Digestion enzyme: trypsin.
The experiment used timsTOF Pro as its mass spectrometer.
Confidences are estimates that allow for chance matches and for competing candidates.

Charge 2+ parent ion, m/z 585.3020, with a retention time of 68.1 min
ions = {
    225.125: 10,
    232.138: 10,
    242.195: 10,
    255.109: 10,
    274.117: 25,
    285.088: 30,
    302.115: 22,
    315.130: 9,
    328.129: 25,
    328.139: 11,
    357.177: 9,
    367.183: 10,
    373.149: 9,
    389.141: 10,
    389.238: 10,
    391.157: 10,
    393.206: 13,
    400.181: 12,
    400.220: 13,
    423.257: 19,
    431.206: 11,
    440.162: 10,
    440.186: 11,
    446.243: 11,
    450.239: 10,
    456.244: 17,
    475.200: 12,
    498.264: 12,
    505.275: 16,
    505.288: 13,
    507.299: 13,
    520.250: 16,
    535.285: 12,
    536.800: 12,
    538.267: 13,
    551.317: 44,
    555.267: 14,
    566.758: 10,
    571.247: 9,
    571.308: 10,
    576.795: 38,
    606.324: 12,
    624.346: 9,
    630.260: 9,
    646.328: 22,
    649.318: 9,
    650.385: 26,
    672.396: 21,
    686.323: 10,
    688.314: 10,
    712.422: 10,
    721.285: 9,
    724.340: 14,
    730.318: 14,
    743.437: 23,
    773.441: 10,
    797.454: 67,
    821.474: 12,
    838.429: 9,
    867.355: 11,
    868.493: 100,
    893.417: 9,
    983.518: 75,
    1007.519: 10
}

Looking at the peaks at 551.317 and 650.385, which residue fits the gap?
It works out to 99.068, which fits valine (V) (residue mass 99.068).

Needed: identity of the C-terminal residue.
Lysine, K.

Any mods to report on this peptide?
No, none to report.

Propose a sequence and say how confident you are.
1. WDAFVQYLK (99%)

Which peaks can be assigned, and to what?
y7 = 868.49, y8 = 983.52, y6 = 797.45, y4 = 551.32, parent-NH3^2+ = 576.80, y5 = 650.39, a2 = 274.12, b2 = 302.12, y3 = 423.26, b6-NH3 = 730.32, internal FVQY = 538.27, b3 = 373.15

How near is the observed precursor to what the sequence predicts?
From the calculated m/z, 585.3031, an error of -1.9 ppm follows.